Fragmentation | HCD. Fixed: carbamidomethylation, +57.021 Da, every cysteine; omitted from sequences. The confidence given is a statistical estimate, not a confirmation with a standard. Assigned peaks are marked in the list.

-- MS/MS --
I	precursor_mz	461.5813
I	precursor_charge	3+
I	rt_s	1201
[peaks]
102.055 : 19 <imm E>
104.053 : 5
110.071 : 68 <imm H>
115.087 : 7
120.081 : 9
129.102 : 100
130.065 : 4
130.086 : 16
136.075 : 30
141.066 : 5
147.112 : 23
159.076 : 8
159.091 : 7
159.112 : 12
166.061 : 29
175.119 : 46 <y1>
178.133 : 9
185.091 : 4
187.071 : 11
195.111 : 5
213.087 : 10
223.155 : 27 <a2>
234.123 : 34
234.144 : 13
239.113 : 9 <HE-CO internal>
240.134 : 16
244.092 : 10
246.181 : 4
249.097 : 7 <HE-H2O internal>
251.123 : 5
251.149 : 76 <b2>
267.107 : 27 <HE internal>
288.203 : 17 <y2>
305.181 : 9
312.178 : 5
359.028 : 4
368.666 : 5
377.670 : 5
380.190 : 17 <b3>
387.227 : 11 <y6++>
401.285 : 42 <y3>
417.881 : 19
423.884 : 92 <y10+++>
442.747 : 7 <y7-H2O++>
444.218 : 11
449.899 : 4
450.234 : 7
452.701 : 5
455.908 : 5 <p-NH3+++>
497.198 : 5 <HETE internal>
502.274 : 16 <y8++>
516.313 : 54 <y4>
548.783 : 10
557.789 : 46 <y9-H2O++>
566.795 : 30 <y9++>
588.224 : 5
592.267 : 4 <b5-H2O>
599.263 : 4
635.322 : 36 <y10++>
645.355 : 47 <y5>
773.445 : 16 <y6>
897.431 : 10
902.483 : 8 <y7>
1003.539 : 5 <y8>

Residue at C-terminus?
Residue: arginine (R).

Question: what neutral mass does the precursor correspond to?
Take the m/z, subtract 1.00728, multiply what remains by 3, and you get 1381.722 Da.

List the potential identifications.
* LHETEKEDLIR (prob. 99%)